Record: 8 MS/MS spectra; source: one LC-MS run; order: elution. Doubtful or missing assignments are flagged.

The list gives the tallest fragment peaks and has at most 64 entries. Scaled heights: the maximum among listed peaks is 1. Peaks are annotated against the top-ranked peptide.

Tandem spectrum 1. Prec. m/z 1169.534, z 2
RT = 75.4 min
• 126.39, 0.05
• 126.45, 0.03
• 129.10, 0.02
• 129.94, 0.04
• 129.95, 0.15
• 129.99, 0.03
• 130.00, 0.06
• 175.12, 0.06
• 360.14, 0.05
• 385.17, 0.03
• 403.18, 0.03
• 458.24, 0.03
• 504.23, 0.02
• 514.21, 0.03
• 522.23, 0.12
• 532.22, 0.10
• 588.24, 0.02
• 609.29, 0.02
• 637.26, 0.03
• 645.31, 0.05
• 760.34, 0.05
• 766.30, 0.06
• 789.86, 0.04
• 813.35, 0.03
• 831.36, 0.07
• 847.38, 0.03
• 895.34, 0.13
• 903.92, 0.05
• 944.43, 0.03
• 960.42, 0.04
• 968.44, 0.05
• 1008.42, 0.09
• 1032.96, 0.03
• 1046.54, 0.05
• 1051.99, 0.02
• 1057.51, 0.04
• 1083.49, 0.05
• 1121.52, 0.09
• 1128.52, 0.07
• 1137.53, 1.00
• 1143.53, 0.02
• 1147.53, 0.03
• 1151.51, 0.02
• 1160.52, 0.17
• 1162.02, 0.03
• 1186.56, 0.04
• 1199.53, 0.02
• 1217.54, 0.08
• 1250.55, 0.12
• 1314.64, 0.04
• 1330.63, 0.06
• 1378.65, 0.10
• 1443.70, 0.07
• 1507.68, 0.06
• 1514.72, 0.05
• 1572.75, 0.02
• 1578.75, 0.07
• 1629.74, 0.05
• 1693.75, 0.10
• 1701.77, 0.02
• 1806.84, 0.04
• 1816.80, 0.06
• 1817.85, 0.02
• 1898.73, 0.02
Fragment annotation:
175.12	y(1)
360.14	int. TEE
385.17	b(4)-H2O
403.18	b(4)
458.24	y(4)-CH4SO
504.23	y(4)-H2O
514.21	b(5)-H2O
522.23	y(4)
532.22	b(5)
609.29	b(11)++
637.26	y(5)
645.31	b(6)
760.34	b(7)
766.30	y(6)
789.86	y(13)++
813.35	b(8)-H2O
831.36	b(8)
847.38	y(14)++
895.34	y(7)
903.92	y(15)++
944.43	b(17)++
960.42	b(9)
968.44	y(16)++
1008.42	y(8)
1032.96	y(17)++
1057.51	y(9)-CH4SO
1083.49	y(18)++
1121.52	y(9)
1137.53	precursor-CH4SO++
1160.52	precursor-H2O++
1186.56	y(10)-CH4SO
1199.53	b(11)-H2O
1217.54	b(11)
1250.55	y(10)
1314.64	y(11)-CH4SO
1330.63	b(12)
1378.65	y(11)
1443.70	b(13)
1507.68	y(12)
1514.72	y(13)-CH4SO
1572.75	b(14)
1578.75	y(13)
1693.75	y(14)
1806.84	y(15)
Top candidate: ATTEEIDAEKELIEEDAM(+15.99)ER (secure)
Calculated monoisotopic mass: 2337.0530 Da
Explained intensity: 81%
Backbone bonds with an ion: 17 of 19
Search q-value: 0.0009
Peptide ends: one end was not made by the enzyme

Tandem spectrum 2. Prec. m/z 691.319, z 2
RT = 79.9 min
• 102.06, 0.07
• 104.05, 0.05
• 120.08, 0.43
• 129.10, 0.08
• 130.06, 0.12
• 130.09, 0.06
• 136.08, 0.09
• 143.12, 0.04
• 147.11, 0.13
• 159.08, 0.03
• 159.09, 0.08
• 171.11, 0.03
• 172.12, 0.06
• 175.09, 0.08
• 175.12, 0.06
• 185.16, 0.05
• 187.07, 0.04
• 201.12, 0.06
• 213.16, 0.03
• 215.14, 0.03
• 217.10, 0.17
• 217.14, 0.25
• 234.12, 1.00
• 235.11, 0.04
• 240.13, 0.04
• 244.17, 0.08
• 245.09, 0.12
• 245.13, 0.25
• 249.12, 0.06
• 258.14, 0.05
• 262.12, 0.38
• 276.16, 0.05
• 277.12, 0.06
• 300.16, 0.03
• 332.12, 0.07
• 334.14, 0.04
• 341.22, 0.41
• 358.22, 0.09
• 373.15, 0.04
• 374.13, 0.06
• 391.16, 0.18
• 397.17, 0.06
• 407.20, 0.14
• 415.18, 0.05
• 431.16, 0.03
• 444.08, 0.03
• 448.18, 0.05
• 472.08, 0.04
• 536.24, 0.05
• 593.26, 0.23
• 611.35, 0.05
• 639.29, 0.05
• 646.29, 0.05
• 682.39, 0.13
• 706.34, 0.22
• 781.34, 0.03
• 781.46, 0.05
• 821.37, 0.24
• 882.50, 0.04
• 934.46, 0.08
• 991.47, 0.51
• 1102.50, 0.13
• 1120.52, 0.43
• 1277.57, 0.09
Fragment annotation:
102.06	imm E
104.05	imm M
120.08	imm F
129.10	y(1)-H2O
130.09	y(1)-NH3
143.12	int. GL-CO
147.11	y(1)
159.08	int. EG-CO
171.11	int. GL
187.07	int. EG
234.12	a(2)
245.09	b(2)-NH3
249.12	int. FE-CO
258.14	y(2)-H2O
262.12	b(2)
276.16	y(2)
277.12	int. FE
300.16	int. EGL
334.14	int. FEG
373.15	b(3)-H2O
374.13	b(3)-NH3
391.16	b(3)
407.20	y(3)
415.18	int. EGLD
431.16	b(4)-NH3
448.18	b(4)
536.24	y(4)
593.26	y(5)
706.34	y(6)
821.37	y(7)
934.46	y(8)
991.47	y(9)
1102.50	y(10)-H2O
1120.52	y(10)
Top candidate: NFEGLDLGQ(+0.98)MEK (secure)
Calculated monoisotopic mass: 1380.6231 Da
Explained intensity: 66%
Backbone bonds with an ion: 10 of 11
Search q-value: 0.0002

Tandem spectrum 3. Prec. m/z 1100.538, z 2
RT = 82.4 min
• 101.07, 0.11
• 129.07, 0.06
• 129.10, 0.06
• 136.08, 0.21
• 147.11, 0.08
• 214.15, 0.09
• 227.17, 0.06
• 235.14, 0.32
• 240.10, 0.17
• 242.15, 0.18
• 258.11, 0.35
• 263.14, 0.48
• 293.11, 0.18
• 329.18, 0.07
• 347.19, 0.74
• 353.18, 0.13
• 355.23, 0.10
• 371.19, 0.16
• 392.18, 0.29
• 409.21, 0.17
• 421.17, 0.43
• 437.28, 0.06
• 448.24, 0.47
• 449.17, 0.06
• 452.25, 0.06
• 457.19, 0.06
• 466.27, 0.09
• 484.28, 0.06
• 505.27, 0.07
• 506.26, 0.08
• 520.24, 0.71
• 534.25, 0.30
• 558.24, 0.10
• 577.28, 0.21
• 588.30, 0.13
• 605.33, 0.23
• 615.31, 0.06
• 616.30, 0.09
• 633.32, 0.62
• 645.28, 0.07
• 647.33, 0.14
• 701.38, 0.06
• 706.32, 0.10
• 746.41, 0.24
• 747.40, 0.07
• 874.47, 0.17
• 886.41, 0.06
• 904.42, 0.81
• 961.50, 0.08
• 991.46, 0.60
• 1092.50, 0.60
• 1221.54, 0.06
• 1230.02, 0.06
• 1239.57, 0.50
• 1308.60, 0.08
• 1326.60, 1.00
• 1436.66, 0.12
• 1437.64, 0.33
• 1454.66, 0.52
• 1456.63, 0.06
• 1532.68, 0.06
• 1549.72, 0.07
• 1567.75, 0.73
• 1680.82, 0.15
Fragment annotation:
101.07	imm Q
129.10	y(1)-H2O
136.08	imm Y
147.11	y(1)
214.15	int. QI-CO
227.17	int. IL
235.14	a(2)
240.10	int. EQ-H2O
242.15	int. QI
258.11	int. EQ
263.14	b(2)
293.11	int. YE
329.18	y(3)-H2O
347.19	y(3)
353.18	int. EQI-H2O
355.23	int. QIL
371.19	int. EQI
392.18	b(3)
421.17	int. YEQ
448.24	y(4)
457.19	int. PTEE
484.28	int. EQIL
520.24	b(4)
534.25	int. YEQI
558.24	int. PTEET
577.28	y(5)
605.33	a(5)
615.31	b(5)-H2O
616.30	b(5)-NH3
633.32	b(5)
706.32	y(6)
746.41	b(6)
874.47	b(7)
886.41	y(8)-H2O
904.42	y(8)
961.50	b(8)
991.46	y(9)
1092.50	y(10)
1239.57	y(11)
1308.60	y(12)-H2O
1326.60	y(12)
1436.66	y(13)-H2O
1437.64	y(13)-NH3
1454.66	y(13)
1567.75	y(14)
1680.82	y(15)
Top candidate: VYEQILQSFTSPTEETP(+15.99)SK (favoured)

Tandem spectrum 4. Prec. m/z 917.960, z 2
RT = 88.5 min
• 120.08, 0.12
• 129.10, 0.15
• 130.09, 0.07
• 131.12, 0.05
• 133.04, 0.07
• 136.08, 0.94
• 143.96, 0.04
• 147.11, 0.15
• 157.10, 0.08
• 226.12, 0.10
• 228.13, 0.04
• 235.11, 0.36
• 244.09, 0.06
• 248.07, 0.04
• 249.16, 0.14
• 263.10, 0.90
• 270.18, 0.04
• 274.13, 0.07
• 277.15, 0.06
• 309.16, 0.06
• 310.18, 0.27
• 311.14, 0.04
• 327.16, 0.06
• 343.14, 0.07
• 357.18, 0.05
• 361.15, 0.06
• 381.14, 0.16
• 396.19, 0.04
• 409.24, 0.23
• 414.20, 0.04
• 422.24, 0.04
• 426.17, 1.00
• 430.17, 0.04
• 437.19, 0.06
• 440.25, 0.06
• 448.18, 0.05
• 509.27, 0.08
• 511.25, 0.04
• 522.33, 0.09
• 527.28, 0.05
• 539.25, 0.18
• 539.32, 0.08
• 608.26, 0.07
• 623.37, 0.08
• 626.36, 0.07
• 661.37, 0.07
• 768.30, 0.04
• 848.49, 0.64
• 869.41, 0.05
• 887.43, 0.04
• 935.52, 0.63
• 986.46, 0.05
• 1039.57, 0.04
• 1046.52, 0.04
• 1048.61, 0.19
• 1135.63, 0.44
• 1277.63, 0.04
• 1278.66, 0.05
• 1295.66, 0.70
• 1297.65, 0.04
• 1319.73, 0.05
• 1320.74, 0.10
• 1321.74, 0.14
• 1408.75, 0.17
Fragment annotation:
120.08	imm F
129.10	y(1)-H2O
130.09	y(1)-NH3
133.04	imm C(cam)
136.08	imm Y
147.11	y(1)
226.12	int. PQ
235.11	a(2)
248.07	int. C(+57.02)S
249.16	int. YI-CO
263.10	b(2)
277.15	int. YI
309.16	int. PQT-H2O
310.18	y(2)
311.14	int. FY
327.16	int. PQT
343.14	int. IC(+57.02)S-H2O
361.15	int. IC(+57.02)S
409.24	y(3)
414.20	int. SPQT
426.17	b(3)
437.19	int. YIC(+57.02)
440.25	int. PQTI
448.18	int. C(+57.02)SLS
511.25	a(4)
522.33	y(4)
539.25	b(4)
539.32	int. PQTIV
623.37	y(5)
768.30	b(6)-H2O
848.49	y(7)
935.52	y(8)
1048.61	y(9)
1135.63	y(10)
1295.66	y(11)
1408.75	y(12)
Top candidate: DFYIC(+57.02)SLSPQTIVYK via the M+1 peak (secure)
Calculated monoisotopic mass: 1832.9019 Da
Explained intensity: 83%
Backbone bonds with an ion: 12 of 14
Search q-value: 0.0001

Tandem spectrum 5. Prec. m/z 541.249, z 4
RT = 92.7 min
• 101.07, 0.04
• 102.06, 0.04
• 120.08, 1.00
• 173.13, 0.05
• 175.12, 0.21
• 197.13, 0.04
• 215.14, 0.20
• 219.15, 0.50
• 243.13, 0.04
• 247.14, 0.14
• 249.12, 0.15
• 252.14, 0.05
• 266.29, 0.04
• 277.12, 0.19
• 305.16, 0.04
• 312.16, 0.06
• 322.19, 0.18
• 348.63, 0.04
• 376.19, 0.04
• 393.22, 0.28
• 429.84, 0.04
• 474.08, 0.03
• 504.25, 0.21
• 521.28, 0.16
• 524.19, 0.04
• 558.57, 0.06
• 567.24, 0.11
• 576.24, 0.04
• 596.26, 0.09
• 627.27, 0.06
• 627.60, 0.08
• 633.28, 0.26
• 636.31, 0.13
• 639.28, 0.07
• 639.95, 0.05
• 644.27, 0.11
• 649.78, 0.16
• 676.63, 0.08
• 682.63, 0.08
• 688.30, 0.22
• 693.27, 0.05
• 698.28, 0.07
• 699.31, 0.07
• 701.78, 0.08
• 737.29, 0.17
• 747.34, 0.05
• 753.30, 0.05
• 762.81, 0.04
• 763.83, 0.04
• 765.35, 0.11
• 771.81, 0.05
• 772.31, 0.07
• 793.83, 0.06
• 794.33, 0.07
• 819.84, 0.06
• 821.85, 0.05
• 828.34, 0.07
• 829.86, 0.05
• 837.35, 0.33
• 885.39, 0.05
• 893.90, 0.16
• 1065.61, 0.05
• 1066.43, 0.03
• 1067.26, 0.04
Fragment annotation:
101.07	imm Q
102.06	imm E
120.08	imm F
175.12	y(1)
215.14	int. EI-CO
219.15	a(2)
243.13	int. EI
247.14	b(2)
249.12	int. FE-CO
277.12	int. FE
305.16	y(2)-NH3
322.19	y(2)
376.19	b(3)
393.22	y(3)
504.25	y(4)-NH3
521.28	y(4)
636.31	y(5)
644.27	y(10)++
693.27	y(11)-NH3++
701.78	y(11)++
737.29	y(12)++
747.34	y(6)-H2O
765.35	y(6)
793.83	y(13)++
794.33	y(13)++ isotope
828.34	y(14)-H2O++
837.35	y(14)++
885.39	y(15)-NH3++
893.90	y(15)++
Top candidate: VFEISLADLQQDEDQAFR with a calcium ion in place of two protons (+37.947 Da) (unlocalised) (probable)

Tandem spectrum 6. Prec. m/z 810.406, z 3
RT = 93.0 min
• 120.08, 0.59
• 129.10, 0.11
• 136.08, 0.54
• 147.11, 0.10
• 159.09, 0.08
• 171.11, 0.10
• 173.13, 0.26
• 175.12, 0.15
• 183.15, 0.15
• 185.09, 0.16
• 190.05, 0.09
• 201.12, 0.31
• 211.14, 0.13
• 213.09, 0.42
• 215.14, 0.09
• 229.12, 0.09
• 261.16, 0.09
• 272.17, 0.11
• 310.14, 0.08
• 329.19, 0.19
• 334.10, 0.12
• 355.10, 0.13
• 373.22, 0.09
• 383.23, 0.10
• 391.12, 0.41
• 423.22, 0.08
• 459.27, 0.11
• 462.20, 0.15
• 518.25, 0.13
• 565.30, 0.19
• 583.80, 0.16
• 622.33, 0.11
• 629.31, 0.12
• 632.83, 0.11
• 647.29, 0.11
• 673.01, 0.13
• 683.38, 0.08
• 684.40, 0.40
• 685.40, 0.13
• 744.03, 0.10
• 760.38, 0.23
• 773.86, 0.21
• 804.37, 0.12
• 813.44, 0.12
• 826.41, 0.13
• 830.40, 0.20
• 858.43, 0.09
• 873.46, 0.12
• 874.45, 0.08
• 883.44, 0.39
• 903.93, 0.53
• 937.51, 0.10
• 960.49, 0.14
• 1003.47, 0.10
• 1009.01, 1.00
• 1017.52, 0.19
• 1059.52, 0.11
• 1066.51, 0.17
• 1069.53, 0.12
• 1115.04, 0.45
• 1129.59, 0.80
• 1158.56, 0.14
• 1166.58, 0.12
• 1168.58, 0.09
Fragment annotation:
120.08	imm F
136.08	imm Y
171.11	int. AV
173.13	a(2)
175.12	y(1)
183.15	int. PI-CO
185.09	int. SP
201.12	b(2)
211.14	int. PI
213.09	int. PD
215.14	int. LT
310.14	int. PDP
423.22	int. PDPI
459.27	y(4)
583.80	y(11)++
622.33	y(5)
773.86	y(15)++
826.41	y(7)
830.40	y(16)++
883.44	y(8)
903.93	y(17)++
960.49	y(18)++
1009.01	y(19)++
1066.51	y(20)++
1069.53	y(10)
1115.04	y(21)++
1158.56	y(22)++
1166.58	y(11)
Top candidate: ISPDPIFLTADAPSVGGFYAVNR with a sodium ion in place of a proton (+21.982 Da); the site is not settled (probable)
Source protein: Clathrin heavy chain (AXG93_2402s1260, A0A176VTJ1)
Species: Marchantia polymorpha

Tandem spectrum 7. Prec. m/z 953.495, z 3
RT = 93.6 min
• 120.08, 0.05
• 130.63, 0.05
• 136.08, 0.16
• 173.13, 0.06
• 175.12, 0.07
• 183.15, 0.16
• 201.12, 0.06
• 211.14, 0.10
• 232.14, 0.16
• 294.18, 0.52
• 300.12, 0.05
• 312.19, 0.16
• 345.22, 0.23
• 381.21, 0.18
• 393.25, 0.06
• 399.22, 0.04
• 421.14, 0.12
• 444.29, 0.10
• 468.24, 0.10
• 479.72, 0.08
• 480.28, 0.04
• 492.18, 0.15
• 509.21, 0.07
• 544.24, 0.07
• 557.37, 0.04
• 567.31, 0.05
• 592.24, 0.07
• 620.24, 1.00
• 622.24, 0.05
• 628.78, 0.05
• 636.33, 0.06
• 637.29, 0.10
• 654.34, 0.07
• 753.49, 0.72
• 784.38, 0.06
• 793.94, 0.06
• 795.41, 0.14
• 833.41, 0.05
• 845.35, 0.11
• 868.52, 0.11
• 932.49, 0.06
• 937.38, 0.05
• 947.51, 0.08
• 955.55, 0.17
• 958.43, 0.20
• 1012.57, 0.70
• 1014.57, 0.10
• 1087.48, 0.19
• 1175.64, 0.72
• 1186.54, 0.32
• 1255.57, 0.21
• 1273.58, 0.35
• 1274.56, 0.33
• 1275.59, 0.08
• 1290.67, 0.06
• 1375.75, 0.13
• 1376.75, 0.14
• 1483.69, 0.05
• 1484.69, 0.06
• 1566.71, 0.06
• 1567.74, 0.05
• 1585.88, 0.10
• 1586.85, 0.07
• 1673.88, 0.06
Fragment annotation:
136.08	imm Y
173.13	int. TV-CO
175.12	y(1)
183.15	int. PI-CO
201.12	int. TV
211.14	int. PI
232.14	y(2)
294.18	int. PIT-H2O
300.12	int. SDP
312.19	int. PIT
345.22	y(3)
399.22	int. SPIT
421.14	b(4)
444.29	y(4)
468.24	int. PQLE
479.72	b(9)++
492.18	b(5)
544.24	b(10)++
557.37	y(5)
567.31	int. PQLEV
592.24	a(6)
620.24	b(6)
628.78	b(12)-NH3++
637.29	b(12)++
654.34	int. PQLEVS
753.49	y(7)
833.41	b(16)-H2O++
845.35	b(8)
868.52	y(8)
955.55	y(9)
958.43	b(9)
1012.57	y(10)
1087.48	b(10)
1175.64	y(11)
1186.54	b(11)
1255.57	b(12)-H2O
1273.58	b(12)
1375.75	y(13)
1376.75	y(13) isotope
1483.69	b(14)
1484.69	b(14) isotope
1567.74	b(15)-NH3
1585.88	y(15)
Top candidate: HN(-17.03)GEAQPQLEVSPITVYGSDPVLVLGR (favoured)

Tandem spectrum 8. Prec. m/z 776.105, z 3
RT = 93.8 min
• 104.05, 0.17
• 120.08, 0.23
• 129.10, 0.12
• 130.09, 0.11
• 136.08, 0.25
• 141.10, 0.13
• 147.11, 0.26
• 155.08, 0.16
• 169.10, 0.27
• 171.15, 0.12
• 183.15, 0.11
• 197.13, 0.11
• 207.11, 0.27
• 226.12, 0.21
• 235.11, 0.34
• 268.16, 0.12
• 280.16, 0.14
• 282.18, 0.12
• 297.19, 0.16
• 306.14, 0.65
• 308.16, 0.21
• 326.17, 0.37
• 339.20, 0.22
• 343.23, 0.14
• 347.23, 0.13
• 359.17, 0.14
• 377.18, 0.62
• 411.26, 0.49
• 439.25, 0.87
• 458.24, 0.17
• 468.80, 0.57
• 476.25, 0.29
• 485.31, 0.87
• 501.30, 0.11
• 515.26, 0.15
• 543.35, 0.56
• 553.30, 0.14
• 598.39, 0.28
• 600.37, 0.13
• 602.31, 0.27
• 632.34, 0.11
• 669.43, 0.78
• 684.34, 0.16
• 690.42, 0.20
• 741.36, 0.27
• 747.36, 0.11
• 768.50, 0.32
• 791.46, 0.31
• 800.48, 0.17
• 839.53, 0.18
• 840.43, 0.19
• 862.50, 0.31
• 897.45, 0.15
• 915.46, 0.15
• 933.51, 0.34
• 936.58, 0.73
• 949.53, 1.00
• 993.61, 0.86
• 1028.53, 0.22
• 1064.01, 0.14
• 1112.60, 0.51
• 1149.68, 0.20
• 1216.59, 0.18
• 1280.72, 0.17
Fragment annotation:
104.05	imm M
120.08	imm F
129.10	y(1)-H2O
130.09	y(1)-NH3
141.10	int. PA-CO
147.11	y(1)
155.08	int. GP
169.10	int. PA
207.11	a(2)
226.12	int. GPA
235.11	b(2)
268.16	int. PAV
282.18	int. PAI
306.14	b(3)
339.20	int. PAVA
359.17	b(4)-H2O
377.18	b(4)
458.24	b(5)-H2O
468.80	y(10)++
476.25	b(5)
485.31	y(5)
515.26	b(6)-H2O
598.39	y(6)
632.34	b(7)
669.43	y(7)
747.36	b(8)
768.50	y(8)
839.53	y(9)
897.45	b(10)-H2O
915.46	b(10)
936.58	y(10)
993.61	y(11)
1028.53	b(11)
1149.68	y(13)
Top candidate: SFAAVGVDPAIM(+15.99)GVGPAVAIPAAVK via the M+2 peak (probable)
Calculated monoisotopic mass: 2323.2610 Da
Explained intensity: 55%
Backbone bonds with an ion: 17 of 24
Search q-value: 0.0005
Source protein: acetyl-CoA C-acyltransferase (AXG93_4085s1170, A0A176WKD8)
Species: Marchantia polymorpha

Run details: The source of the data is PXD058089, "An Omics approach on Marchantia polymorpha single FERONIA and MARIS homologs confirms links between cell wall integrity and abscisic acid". Sampled organism(s): Marchantia polymorpha. Experimental condition: run type: fraction series; material: thallus with rhizoids; pooled conditions: Tak-1, Tak-2, Mpfer-1, Mpmri-1; extract: strong cation exchange fractionation; fraction: SCX fraction 6. The proteins had been digested by trypsin. Tandem mass spectra were obtained on Q Exactive Plus by means of HCD fragmentation.